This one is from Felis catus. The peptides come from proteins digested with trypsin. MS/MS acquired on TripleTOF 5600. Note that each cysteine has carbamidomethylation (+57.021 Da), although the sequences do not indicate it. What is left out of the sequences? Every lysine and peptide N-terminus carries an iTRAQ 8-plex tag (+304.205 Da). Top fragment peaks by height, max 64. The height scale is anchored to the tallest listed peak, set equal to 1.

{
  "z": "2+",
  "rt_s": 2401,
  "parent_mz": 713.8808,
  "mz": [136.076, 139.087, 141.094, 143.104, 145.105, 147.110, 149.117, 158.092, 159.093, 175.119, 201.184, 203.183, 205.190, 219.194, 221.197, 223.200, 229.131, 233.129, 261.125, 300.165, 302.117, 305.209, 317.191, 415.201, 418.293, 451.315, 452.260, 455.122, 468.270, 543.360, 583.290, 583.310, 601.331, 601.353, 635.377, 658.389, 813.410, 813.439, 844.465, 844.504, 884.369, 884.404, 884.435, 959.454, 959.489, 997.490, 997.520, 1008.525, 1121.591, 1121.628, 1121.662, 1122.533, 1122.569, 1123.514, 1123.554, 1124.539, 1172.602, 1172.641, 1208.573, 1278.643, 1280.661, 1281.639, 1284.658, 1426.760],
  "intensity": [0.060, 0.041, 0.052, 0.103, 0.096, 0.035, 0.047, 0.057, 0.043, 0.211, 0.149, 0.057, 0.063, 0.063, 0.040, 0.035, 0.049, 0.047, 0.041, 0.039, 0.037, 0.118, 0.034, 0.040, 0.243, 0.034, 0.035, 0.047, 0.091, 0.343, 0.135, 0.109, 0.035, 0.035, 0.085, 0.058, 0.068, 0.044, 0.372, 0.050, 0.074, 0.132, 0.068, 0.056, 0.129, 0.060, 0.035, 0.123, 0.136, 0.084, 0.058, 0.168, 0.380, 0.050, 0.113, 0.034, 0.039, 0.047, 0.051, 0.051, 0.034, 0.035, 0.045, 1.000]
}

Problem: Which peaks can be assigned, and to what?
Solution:
175.12: y1 +R
317.19: y3 +AA
543.36: y5 +LL
658.39: y6 +D
844.47: y7 +W
959.49: y8 +D
468.27: b1 +Y
583.31: b2 +D
884.40: b4 +WD
997.49: b5 +L
158.09: y1-NH3
229.13: y2-NH3
300.17: y3-NH3
1426.76: p
136.08: immonium Y
159.09: immonium W
305.21: cleaved tag

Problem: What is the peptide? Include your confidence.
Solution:
1) YDWDLLAAR: near certain

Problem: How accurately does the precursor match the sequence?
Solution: Theory gives m/z 713.8852; the error is then -6.2 ppm.

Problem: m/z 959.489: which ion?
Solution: For m/z 959.489, the assignment is y8: the last 8 residues (DWDLLAAR), charge 1+.